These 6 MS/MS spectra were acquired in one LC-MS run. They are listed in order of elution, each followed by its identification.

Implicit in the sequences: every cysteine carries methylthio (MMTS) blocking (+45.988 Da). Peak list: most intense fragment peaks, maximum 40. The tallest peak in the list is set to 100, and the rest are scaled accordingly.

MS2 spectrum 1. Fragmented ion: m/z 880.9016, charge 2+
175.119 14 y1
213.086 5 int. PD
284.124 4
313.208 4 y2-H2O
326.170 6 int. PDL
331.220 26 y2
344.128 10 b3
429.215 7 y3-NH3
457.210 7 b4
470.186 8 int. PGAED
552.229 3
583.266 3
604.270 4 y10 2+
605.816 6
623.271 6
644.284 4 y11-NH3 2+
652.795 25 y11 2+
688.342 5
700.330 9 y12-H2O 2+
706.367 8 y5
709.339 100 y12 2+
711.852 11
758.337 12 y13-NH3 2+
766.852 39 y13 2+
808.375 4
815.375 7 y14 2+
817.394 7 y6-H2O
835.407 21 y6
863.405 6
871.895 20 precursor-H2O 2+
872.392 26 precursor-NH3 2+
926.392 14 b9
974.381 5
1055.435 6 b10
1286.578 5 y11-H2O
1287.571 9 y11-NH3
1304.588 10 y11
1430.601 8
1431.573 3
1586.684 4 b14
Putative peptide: MPDLPGAEDEPYDRR
Match confidence: secure, 99%
Formula: C74H113N21O27S; Monoisotopic mass: 1759.7835 Da; Explained intensity: 87%; Backbone bonds with an ion: 9 of 14; Protein match: Kynurenine--oxoglutarate transaminase 1 (Kyat1, Q08415); Organism: Rattus norvegicus

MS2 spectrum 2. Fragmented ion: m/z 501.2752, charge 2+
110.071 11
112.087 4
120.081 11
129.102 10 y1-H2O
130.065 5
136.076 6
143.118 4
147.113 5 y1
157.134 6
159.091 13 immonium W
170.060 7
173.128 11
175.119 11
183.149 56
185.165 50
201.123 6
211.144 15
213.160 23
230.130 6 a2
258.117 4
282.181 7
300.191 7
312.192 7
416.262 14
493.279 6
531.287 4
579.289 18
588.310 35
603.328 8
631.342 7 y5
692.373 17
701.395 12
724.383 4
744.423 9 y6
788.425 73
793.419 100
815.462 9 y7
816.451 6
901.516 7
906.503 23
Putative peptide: WALLQDQK
Match confidence: probable, 90%
Formula: C46H72N12O13; Monoisotopic mass: 1000.5342 Da; Explained intensity: 9%; Backbone bonds with an ion: 4 of 7; Protein match: Keratin, type II cytoskeletal 7 (Krt7, A6KCP5); Organism: Rattus norvegicus

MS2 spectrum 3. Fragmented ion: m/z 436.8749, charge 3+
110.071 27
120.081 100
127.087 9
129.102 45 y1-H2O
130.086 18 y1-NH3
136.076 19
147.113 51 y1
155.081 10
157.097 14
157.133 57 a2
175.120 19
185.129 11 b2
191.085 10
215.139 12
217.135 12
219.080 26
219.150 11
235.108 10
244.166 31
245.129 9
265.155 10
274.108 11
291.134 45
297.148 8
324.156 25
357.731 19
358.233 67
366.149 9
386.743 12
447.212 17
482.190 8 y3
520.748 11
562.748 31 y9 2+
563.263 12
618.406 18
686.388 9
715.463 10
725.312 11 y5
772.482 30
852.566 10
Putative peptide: AIADNVKDWCK
Match confidence: probable, 90%
Formula: C56H89N15O17S2; Monoisotopic mass: 1307.6002 Da; Explained intensity: 27%; Backbone bonds with an ion: 4 of 10

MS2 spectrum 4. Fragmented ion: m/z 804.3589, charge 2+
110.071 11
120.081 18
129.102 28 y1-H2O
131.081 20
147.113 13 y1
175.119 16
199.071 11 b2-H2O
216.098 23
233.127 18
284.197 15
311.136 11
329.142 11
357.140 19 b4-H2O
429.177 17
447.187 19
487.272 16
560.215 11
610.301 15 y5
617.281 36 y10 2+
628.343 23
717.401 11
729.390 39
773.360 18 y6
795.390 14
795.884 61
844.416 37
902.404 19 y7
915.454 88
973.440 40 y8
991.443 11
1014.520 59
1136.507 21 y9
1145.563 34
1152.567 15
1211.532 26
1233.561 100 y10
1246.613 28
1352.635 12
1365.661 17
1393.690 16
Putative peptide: ESGTPYAEYGGWYK
Match confidence: secure, 99%
Formula: C75H98N16O24; Monoisotopic mass: 1606.6940 Da; Explained intensity: 32%; Backbone bonds with an ion: 7 of 13; Protein match: Kinesin light chain 4 (Klc4, Q5PQM2); Organism: Rattus norvegicus
Probable co-eluting peptide: QSFTMVADTPENLR, charge 2, m/z 804.90; its peaks: y1 (175.119); b2 (216.098); y5 (628.343); y6 (729.390); y7 (844.416); y8 (915.454); y9 (1014.520); y10 (1145.563); y11 (1246.613)

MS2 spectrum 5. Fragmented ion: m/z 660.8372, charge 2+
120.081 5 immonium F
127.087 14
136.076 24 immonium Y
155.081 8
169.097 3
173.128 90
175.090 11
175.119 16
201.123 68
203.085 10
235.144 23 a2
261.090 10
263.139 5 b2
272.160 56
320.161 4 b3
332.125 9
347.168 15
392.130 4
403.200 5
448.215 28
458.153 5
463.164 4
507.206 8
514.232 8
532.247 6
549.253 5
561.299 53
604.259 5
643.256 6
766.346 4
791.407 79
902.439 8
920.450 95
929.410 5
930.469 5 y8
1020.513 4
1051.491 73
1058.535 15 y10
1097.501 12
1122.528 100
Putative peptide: YVGAAAMYFISK
Match confidence: probable, 90%
Formula: C63H93N13O16S; Monoisotopic mass: 1319.6584 Da; Explained intensity: 9%; Backbone bonds with an ion: 3 of 11

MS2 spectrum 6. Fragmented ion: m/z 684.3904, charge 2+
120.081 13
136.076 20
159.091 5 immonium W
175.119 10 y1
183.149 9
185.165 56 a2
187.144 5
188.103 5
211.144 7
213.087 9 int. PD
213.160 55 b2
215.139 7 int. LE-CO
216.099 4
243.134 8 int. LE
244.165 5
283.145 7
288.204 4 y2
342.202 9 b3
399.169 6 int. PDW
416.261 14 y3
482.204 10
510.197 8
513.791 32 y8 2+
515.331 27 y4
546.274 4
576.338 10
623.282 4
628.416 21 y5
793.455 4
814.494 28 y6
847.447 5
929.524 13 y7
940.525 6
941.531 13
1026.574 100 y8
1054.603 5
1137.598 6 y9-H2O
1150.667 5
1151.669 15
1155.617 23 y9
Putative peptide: VLEPDWLVQLR
Match confidence: secure, 99%
Formula: C64H102N16O17; Monoisotopic mass: 1366.7609 Da; Explained intensity: 73%; Backbone bonds with an ion: 9 of 10; Protein match: Protein transport protein Sec16B (Sec16b, Q75N33); Organism: Rattus norvegicus

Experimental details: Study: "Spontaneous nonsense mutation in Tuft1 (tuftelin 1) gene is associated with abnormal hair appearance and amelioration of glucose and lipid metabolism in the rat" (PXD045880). organism=Rattus norvegicus. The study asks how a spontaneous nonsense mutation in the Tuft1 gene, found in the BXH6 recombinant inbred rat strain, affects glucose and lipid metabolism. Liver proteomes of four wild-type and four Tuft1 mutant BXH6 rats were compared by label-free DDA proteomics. The sample: strain: BXH6 recombinant inbred; material: liver; genotype: wild type. The enzyme used for digestion was trypsin. Fragmentation: HCD; instrument: Orbitrap Exploris 480.